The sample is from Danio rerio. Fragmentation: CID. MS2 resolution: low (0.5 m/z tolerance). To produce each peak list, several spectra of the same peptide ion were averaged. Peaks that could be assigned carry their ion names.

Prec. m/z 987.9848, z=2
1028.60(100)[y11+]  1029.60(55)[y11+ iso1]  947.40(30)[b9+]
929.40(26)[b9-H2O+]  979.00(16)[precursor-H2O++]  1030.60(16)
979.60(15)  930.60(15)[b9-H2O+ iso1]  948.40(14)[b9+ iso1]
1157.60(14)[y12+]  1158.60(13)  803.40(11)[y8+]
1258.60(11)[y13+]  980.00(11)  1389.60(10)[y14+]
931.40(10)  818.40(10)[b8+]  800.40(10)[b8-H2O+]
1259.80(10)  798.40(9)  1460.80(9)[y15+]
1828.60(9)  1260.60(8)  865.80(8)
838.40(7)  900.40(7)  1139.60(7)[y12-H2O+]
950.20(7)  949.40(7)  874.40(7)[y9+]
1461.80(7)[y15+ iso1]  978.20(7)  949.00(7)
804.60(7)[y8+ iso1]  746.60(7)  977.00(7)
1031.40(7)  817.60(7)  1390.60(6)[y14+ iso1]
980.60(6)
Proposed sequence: C[+57.0215]IGAIAMTEPGAGSDLQGVK
Confidence: 99%
Other candidates: none close
Modified residues: carbamidomethylation on C1
Molecular formula: C82H139N23O29S2
Bonds covered: 7 of 19